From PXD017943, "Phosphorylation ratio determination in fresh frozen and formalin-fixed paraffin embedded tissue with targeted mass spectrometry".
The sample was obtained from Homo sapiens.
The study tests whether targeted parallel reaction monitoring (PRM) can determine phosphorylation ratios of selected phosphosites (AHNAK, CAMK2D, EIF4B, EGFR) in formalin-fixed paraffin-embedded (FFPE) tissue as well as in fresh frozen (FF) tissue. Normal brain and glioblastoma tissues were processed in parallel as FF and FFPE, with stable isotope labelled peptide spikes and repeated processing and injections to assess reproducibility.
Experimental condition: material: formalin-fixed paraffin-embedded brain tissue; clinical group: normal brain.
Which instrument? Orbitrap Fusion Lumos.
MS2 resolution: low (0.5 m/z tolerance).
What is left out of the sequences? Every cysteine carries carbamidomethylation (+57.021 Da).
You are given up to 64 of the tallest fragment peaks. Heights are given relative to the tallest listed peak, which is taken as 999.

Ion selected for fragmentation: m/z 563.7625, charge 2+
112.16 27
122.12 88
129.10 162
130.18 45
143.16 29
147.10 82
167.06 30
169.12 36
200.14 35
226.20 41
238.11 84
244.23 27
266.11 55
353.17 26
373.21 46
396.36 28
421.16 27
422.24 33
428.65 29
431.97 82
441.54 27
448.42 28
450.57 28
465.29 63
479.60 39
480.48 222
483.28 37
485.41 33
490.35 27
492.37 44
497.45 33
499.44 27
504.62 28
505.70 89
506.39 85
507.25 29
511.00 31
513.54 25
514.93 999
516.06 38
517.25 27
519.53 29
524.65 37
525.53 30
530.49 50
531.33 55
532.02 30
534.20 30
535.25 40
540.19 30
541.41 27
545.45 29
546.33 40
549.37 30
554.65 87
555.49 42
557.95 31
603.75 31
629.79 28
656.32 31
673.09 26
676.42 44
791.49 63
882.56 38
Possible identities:
1) S(ph)PAGYLVDPK - almost certain
Modifications: phosphorylation on S1; Molecular formula: C48H76N11O18P; Bonds covered: 5 of 9; Order not shown by the fragments: G4-D8
Labelled peaks:
- y1, 147.10
- y2, 244.23
- y7, 791.49
- y8++, 431.97
- y9++, 480.48
- y1-H2O, 129.10
- y2-H2O, 226.20
- b2-H3PO4, 167.06
- b3-H3PO4, 238.11
- b9-H3PO4, 882.56
- parent-H3PO4++, 514.93
- parent-H2O++, 554.65